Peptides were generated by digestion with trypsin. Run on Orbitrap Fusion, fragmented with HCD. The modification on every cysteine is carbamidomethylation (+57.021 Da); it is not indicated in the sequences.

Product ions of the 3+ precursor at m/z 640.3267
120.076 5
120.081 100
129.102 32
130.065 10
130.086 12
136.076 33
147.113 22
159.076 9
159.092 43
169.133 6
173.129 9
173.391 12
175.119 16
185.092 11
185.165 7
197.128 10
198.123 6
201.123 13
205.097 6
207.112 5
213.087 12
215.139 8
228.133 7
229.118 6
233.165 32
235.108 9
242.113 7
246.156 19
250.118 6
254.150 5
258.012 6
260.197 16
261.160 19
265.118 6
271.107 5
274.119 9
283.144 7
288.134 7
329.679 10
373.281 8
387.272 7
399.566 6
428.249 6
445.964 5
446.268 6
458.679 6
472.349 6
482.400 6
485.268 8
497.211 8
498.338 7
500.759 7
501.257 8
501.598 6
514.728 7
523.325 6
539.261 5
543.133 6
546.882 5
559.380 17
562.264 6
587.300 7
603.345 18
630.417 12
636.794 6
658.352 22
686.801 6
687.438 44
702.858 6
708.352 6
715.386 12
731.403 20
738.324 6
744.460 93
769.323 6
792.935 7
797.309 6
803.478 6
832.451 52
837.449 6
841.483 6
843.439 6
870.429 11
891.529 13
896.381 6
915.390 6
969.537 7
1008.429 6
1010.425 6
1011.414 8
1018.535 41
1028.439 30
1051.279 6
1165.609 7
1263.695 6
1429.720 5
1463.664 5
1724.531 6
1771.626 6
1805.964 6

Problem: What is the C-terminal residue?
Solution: Lysine, i.e. K.

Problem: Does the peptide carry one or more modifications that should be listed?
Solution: No, there is none to report.

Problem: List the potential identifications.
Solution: GTTPHDFTGNFGGASVLLK (confident)

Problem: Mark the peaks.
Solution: imm F = 120.081; y_8 = 744.460; y_7 = 687.438; y_1-18 = 129.102; b_10 = 1028.439; y_1 = 147.113; y_5 = 559.380; y_2 = 260.197; y_9 = 891.529; y_1-17 = 130.086; y_6 = 630.417; b_2 = 159.076; y_3 = 373.281; b_10-17 = 1011.414; PHDF internal = 497.211; b_10(2+) = 514.728; b_3-18 = 242.113; b_9-18 = 896.381; y_4 = 472.349; b_10-18 = 1010.425; y_9(2+) = 446.268; b_7-18 = 738.324

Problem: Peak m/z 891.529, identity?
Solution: m/z 891.529 represents y_9, namely the last 9 residues (FGGASVLLK), charge 1+.

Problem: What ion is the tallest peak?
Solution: m/z 120.081 is identified as imm F, representing the immonium ion of phenylalanine.

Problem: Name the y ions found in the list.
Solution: y1, y2, y3, y4, y5, y6, y7, y8 and y9.